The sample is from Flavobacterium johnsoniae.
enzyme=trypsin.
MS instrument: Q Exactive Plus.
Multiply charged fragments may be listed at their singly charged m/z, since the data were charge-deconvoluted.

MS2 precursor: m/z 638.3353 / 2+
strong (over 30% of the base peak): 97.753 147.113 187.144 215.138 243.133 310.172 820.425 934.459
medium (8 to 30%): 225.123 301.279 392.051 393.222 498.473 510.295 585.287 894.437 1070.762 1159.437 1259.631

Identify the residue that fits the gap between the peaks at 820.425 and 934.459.
A gap of 114.034 fits asparagine (N), residue mass 114.043.

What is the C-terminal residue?
Lysine [K].

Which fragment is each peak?
147.113 y1, 310.172 y2, 510.295 y4, 820.425 y6, 934.459 y7, 243.133 b2, 225.123 b2-H2O, 215.138 a2

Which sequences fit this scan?
- ELVNFYSIYK, probability 0.99